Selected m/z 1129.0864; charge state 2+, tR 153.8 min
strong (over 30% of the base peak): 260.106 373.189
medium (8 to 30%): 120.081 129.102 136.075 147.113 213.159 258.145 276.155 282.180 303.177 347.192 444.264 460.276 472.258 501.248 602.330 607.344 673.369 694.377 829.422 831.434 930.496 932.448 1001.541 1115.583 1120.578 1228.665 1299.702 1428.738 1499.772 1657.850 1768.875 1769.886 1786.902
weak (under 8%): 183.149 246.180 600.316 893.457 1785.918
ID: VC[+57.0215]LVQGTAEALNAVHSFIAEK
Confidence: 99%
PTMs: carbamidomethylation on C2
Formula: C99H161N27O31S
Explained intensity: 79%
Bond coverage: 18 of 20
From protein: RNA-binding protein Nova-2 (NOVA2, Q9UNW9)
Taxon: Homo sapiens
Neutral mass: 2256.158 Da
Residues whose order the peaks leave open: V1-C2, G6-T7
Assignments: 147.113 [y1], 276.155 [y2], 347.192 [y3], 460.276 [y4], 607.344 [y5], 694.377 [y6], 831.434 [y7], 930.496 [y8], 1001.541 [y9], 1115.583 [y10], 1228.665 [y11], 1299.702 [y12], 1428.738 [y13], 1499.772 [y14], 1657.850 [y16], 1785.918 [y17], 893.457 [y17^2], 260.106 [b2], 373.189 [b3], 472.258 [b4], 600.316 [b5], 829.422 [b8], 129.102 [y1-H2O], 258.145 [y2-H2O], 1768.875 [y17-NH3], 444.264 [a4], 1120.578 [prec-NH3^2], 213.159 [int. LV], 501.248 [int. C[+57.0215]LVQ], 120.081 [immonium F], 1769.886 [y17-NH3 M+1]

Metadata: The specimen is from Homo sapiens. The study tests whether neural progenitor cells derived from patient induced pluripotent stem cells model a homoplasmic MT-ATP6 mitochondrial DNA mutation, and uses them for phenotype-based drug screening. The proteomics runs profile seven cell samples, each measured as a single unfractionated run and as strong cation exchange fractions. The sample: method: strong cation exchange fractionation; extract: strong cation exchange peptide fraction; fraction: SCX fraction X. Protease: trypsin. The technique used to fragment the peptides was HCD.